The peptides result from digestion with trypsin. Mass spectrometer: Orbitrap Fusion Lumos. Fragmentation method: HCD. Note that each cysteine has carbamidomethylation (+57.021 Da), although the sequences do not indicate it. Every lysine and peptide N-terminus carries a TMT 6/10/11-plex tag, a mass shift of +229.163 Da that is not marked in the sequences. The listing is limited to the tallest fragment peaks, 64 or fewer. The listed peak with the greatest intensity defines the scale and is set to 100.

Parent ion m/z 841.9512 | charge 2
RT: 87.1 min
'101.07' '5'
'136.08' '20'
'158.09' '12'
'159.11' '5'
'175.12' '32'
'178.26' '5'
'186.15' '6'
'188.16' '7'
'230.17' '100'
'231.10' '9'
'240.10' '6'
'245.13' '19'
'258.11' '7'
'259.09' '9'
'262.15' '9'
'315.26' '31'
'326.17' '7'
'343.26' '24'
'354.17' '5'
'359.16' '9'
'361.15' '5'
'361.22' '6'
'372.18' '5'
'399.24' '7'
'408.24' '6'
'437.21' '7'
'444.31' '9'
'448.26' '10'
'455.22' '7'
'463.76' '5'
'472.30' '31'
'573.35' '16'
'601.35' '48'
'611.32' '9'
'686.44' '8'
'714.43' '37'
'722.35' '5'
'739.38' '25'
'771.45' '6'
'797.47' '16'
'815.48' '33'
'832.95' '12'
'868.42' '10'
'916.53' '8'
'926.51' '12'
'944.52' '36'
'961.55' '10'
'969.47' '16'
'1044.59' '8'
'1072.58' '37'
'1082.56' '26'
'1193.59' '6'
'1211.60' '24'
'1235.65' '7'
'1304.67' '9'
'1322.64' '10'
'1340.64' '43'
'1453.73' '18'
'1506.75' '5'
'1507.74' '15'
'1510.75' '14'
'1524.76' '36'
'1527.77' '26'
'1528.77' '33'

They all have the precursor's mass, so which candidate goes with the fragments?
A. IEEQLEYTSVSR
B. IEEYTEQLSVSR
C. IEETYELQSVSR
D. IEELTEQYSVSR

The answer is D. b and y ions matched: 12 for A, 12 for B, 12 for C and 19 for D.

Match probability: 0.99
Peak labels: immonium Q (101.07); immonium Y (136.08); y1-17 (158.09); y1 (175.12); intact tag (230.17); TE internal (231.10); EQ-18 internal (240.10); y2-17 (245.13); EQ internal (258.11); EE internal (259.09); y2 (262.15); a1 (315.26); b1 (343.26); EEL-18 internal (354.17); TEQ internal (359.16); y3 (361.22); EEL internal (372.18); YSVS internal (437.21); a2 (444.31); y4 (448.26); b2 (472.30); a3 (573.35); b3 (601.35); y5 (611.32); a4 (686.44); b4 (714.43); y6-17 (722.35); y6 (739.38); b5-18 (797.47); b5 (815.48); precursor-18^2 (832.95); y7 (868.42); a6 (916.53); b6-18 (926.51); b6 (944.52); y8 (969.47); a7 (1044.59); b7 (1072.58); y9 (1082.56); y10-18 (1193.59); y10 (1211.60); b8 (1235.65); b9-18 (1304.67); y11-18 (1322.64); y11 (1340.64)